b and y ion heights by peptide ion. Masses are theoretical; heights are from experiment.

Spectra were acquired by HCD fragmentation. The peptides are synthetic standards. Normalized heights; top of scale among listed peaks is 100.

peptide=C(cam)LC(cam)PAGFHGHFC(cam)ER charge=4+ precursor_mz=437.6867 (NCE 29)
943.391=6 [b8]
942.400=12 [y7]
806.332=28 [b7]
805.341=65 [y6]
748.320=29 [y5]
657.793=69 [y11^2]
611.261=47 [y4]
609.267=100 [y10^2]
573.749=88 [y9^2]
545.238=13 [y8^2]
531.205=8 [b4]
492.208=22 [y12^3]
472.199=40 [b8^2]
471.704=79 [y7^2]
464.192=35 [y3]
438.865=59 [y11^3]
434.153=56 [b3]
406.514=6 [y10^3]
403.174=24 [y6^2]
382.835=6 [y9^3]
374.663=13 [y5^2]
363.828=4 [y8^3]
314.805=16 [y7^3]
306.134=6 [y4^2]
304.162=7 [y2]
274.122=31 [b2]
175.119=26 [y1]

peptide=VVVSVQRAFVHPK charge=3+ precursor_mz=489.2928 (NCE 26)
1085.647=1 [b10]
986.578=1 [b9]
698.398=1 [y6]
683.901=13 [y12^2]
634.367=100 [y11^2]
627.361=1 [y5]
612.372=1 [b6]
611.856=1 [b11^2]
584.833=21 [y10^2]
541.317=3 [y9^2]
491.783=1 [y8^2]
427.753=1 [y7^2]
385.245=1 [b4]
381.224=1 [y3]
298.213=1 [b3]
244.166=6 [y2]
199.144=19 [b2]
147.113=1 [y1]

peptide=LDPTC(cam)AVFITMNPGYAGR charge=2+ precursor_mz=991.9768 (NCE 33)
1396.704=14 [y13]
1325.667=37 [y12]
1226.599=100 [y11]
1079.530=56 [y10]
966.446=82 [y9]
904.423=7 [b8]
865.398=26 [y8]
757.355=15 [b7]
734.358=25 [y7]
658.286=18 [b6]
620.315=44 [y6]
326.171=15 [b3]
303.178=5 [y3]
229.118=5 [b2]
175.119=20 [y1]

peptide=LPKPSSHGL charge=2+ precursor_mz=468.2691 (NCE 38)
822.447=7 [y8]
725.394=15 [y7]
597.299=100 [y6]
500.246=11 [y5]
413.214=13 [y4]
411.727=8 [y8^2]
363.201=3 [y7^2]
339.239=2 [b3]
326.182=26 [y3]
299.153=3 [y6^2]
211.144=6 [b2]
189.123=4 [y2]
132.102=20 [y1]

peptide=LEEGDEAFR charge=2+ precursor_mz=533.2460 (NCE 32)
952.401=30 [y8]
823.358=100 [y7]
694.315=41 [y6]
637.294=6 [y5]
544.225=1 [b5]
522.267=22 [y4]
429.198=1 [b4]
393.224=13 [y3]
372.177=2 [b3]
347.661=1 [y6^2]
322.187=8 [y2]
319.151=1 [y5^2]
243.134=38 [b2]
175.119=8 [y1]

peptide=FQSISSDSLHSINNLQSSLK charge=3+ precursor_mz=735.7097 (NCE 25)
1240.664=3 [y11]
1103.605=5 [y10]
1030.008=2 [b19^2]
1029.527=3 [y19^2]
1016.573=2 [y9]
965.497=100 [y18^2]
921.981=15 [y17^2]
903.489=4 [y8]
865.439=34 [y16^2]
821.923=8 [y15^2]
789.446=1 [y7]
778.407=2 [y14^2]
720.894=4 [y13^2]
677.378=1 [y12^2]
651.820=1 [b12^2]
620.836=4 [y11^2]
563.282=1 [b5]
562.320=2 [y5]
551.762=1 [b10^2]
476.250=2 [b4]
434.261=3 [y4]
363.166=12 [b3]
347.229=1 [y3]
276.134=59 [b2]
260.197=1 [y2]
147.113=2 [y1]

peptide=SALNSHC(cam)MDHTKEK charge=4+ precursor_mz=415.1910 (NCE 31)
1048.455=40 [y8]
888.424=21 [y7]
757.384=13 [y6]
693.798=100 [y11^2]
642.357=26 [y5]
636.777=89 [y10^2]
593.261=75 [y9^2]
524.731=22 [y8^2]
524.242=15 [y13^3]
505.298=25 [y4]
500.562=47 [y12^3]
462.868=23 [y11^3]
451.186=30 [b8^2]
424.854=13 [y10^3]
404.250=15 [y3]
321.682=22 [y5^2]
276.155=32 [y2]
272.160=22 [b3]
159.076=84 [b2]
147.113=89 [y1]

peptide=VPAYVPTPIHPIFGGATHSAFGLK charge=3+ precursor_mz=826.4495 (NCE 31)
1402.748=46 [y14]
1305.695=10 [y13]
1192.611=20 [y12]
1141.110=21 [y22^2]
1105.591=9 [y21^2]
1045.542=15 [y11]
1024.060=31 [y20^2]
974.526=100 [y19^2]
931.500=14 [y9]
875.475=32 [y17^2]
770.407=22 [y15^2]
759.415=6 [y7]
728.398=10 [b7]
701.878=21 [y14^2]
643.369=6 [b12^2]
596.809=8 [y12^2]
538.300=8 [b10^2]
530.297=28 [b5]
464.287=9 [y4]
431.229=82 [b4]
317.218=9 [y3]
268.166=39 [b3]
260.197=19 [y2]
197.128=33 [b2]
147.113=30 [y1]

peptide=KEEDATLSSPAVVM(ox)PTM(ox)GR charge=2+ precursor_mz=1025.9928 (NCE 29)
1478.734=7 [y14]
1474.709=5 [b14]
1377.687=15 [y13]
1327.674=16 [b13]
1264.602=60 [y12]
1228.606=17 [b12]
1177.570=42 [y11]
1129.537=12 [b11]
1090.538=100 [y10]
1058.500=4 [b10]
961.447=75 [b9]
922.448=14 [y8]
897.424=5 [y17^2]
874.415=42 [b8]
823.380=34 [y7]
787.383=77 [b7]
724.312=40 [y6]
674.299=44 [b6]
577.276=71 [y5]
573.251=36 [b5]
545.773=3 [y10^2]
502.214=66 [b4]
387.187=25 [b3]
379.176=5 [y3]
258.145=11 [b2]
232.140=9 [y2]
175.119=6 [y1]

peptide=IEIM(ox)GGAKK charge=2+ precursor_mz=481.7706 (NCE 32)
849.450=49 [y8]
720.407=75 [y7]
607.323=43 [y6]
503.253=3 [b4]
460.288=45 [y5]
425.229=30 [y8^2]
360.707=30 [y7^2]
356.218=11 [b3]
346.245=3 [y3]
304.165=4 [y6^2]
275.208=13 [y2]
243.134=100 [b2]
147.113=70 [y1]